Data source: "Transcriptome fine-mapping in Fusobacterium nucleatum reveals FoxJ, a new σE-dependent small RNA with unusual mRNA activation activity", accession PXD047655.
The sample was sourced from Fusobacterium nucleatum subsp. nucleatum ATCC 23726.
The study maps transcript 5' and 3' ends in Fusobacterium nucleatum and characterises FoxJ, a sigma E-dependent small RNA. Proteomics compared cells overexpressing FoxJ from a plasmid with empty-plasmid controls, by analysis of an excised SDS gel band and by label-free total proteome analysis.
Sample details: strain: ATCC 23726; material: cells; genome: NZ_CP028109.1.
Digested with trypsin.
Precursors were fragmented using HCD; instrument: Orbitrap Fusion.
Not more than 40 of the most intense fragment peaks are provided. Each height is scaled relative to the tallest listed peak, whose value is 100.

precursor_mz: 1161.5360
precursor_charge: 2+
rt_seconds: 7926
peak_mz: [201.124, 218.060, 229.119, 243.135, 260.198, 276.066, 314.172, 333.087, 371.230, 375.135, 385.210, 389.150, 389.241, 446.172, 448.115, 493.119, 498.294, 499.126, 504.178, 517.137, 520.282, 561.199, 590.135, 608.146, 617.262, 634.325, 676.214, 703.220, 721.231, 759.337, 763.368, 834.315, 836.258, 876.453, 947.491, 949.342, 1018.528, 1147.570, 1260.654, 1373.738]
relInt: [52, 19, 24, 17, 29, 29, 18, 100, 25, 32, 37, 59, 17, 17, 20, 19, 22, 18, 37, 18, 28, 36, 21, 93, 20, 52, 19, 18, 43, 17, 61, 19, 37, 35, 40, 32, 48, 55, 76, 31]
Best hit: DIC[Carbamidomethyl]GDC[Carbamidomethyl]DLIIEAAIENMEIK (prob. 99%)
Chemical formula: C96H160N24O36S3 | Monoisotopic mass: 2321.0589 Da | Intensity explained: 82% | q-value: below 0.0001 | Protein's organism: Fusobacterium nucleatum | Precursor neutral mass: 2321.057 Da | Order not shown by the fragments: D1-I2, I19-K20
What each peak is:
201.12 a2
218.06 internal C[Carbamidomethyl]G
229.12 b2
243.14 internal IE
260.20 y2
276.07 internal DC[Carbamidomethyl]
314.17 internal IEA
333.09 internal C[Carbamidomethyl]GD
371.23 y3-H2O
375.14 internal ENM
385.21 internal IEAA
389.15 b3
389.24 y3
446.17 b4
448.12 internal GDC[Carbamidomethyl]D
493.12 internal C[Carbamidomethyl]GDC[Carbamidomethyl]
504.18 internal DC[Carbamidomethyl]DL
520.28 y4
561.20 b5
634.33 y5
703.22 b6-H2O
721.23 b6
763.37 y6
836.26 b7
876.45 y7
947.49 y8
949.34 b8
1018.53 y9
1147.57 y10
1260.65 y11
1373.74 y12